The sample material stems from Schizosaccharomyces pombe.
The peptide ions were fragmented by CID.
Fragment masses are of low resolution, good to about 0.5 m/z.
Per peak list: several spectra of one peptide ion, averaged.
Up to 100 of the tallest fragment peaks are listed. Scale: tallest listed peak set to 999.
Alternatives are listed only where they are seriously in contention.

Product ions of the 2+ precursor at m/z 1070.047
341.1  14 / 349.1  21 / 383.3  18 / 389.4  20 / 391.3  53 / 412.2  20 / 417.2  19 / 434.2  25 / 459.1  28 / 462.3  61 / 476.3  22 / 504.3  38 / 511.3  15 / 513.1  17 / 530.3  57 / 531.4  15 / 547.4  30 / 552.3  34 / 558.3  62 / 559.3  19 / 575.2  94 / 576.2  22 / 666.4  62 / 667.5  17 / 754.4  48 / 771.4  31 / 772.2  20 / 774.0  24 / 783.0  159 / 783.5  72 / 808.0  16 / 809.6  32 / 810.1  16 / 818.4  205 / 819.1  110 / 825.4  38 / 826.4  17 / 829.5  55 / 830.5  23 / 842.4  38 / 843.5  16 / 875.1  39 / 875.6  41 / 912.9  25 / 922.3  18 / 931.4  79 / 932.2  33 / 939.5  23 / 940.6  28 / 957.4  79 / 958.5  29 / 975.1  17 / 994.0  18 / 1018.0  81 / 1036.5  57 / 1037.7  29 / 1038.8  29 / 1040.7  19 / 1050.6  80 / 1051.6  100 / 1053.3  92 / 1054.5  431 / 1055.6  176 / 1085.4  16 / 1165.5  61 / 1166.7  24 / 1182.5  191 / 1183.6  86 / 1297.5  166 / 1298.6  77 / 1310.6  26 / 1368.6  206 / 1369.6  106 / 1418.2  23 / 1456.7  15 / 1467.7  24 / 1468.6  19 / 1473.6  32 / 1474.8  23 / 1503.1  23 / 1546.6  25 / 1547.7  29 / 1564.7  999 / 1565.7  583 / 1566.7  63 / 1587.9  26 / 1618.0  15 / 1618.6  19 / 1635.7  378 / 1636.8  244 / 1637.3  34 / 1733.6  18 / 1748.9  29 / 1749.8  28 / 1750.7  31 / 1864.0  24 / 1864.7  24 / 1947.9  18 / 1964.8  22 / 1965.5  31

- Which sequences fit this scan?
  1) YNLIAPVADQPQYNYLTR (0.99)

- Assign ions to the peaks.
  m/z 476.3: a4
m/z 504.3: b4
m/z 552.3: y4
m/z 558.3: b5-NH3
m/z 559.3: b5-NH3 iso1
m/z 575.2: b5
m/z 576.2: b5 iso1
m/z 666.4: y5
m/z 667.5: y5 iso1
m/z 754.4: b7-NH3
m/z 771.4: b7
m/z 783.0: y13(2+)
m/z 818.4: y14(2+)
m/z 825.4: b8-NH3
m/z 826.4: b8-NH3 iso1
m/z 842.4: b8
m/z 843.5: b8 iso1
m/z 875.1: y15(2+)
m/z 931.4: y16(2+)
m/z 1036.5: y8-H2O
m/z 1037.7: y8-H2O iso1
m/z 1054.5: y8
m/z 1055.6: y8 iso1
m/z 1182.5: y9 or b11
m/z 1297.5: y10
m/z 1298.6: y10 iso1
m/z 1310.6: b12
m/z 1368.6: y11
m/z 1369.6: y11 iso1
m/z 1467.7: y12
m/z 1468.6: y12 iso1
m/z 1473.6: b13
m/z 1546.6: y13-H2O
m/z 1547.7: y13-NH3
m/z 1564.7: y13
m/z 1565.7: y13 iso1
m/z 1635.7: y14
m/z 1636.8: y14 iso1
m/z 1748.9: y15
m/z 1749.8: y15 iso1
m/z 1947.9: b17-NH3
m/z 1964.8: b17

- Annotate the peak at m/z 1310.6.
  It is b12 at m/z 1310.6: the first 12 residues (YNLIAPVADQPQ), charge 1+.

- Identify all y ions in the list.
  y4, y5, y8, y10, y11, y12, y13, y14, y15 and y16.

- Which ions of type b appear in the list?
  b4, b5, b7, b8, b12, b13 and b17.

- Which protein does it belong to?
  Putative voltage-gated potassium channel subunit beta (SPCC965.06, O59826), residues 184 to 201.